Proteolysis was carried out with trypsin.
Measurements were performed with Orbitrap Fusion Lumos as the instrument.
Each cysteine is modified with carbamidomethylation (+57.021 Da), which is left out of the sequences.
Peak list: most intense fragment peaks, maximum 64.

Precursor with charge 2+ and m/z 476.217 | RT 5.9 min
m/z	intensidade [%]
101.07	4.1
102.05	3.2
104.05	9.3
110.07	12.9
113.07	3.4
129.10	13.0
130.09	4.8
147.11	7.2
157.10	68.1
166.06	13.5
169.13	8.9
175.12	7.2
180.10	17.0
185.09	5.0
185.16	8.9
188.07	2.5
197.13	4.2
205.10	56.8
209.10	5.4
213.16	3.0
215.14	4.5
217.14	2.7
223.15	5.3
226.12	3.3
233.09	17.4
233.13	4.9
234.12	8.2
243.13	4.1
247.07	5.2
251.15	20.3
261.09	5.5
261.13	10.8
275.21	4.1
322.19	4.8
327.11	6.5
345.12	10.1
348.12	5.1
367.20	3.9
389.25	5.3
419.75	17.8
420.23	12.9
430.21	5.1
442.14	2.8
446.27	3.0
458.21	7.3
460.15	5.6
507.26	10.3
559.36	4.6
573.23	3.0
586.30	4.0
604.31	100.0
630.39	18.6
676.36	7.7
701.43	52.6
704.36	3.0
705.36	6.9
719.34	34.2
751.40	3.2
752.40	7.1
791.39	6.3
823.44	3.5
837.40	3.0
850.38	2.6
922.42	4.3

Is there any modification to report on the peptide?
No reportable modification.

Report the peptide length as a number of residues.
8 residues in total.

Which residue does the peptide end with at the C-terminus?
Lysine, i.e. K.

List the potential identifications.
TMDPSCLK 99%

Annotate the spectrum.
147.11  y1+
420.23  y3+
507.26  y4+
604.31  y5+
719.34  y6+
850.38  y7+
233.09  b2+
348.12  b3+
129.10  y1-H2O+
130.09  y1-NH3+
586.30  y5-H2O+
205.10  a2+
327.11  internal PSC-H2O
345.12  internal PSC
458.21  internal PSCL
460.15  internal DPSC
104.05  imm(M)

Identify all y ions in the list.
y1, y3, y4, y5, y6 and y7.

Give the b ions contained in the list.
b2 and b3.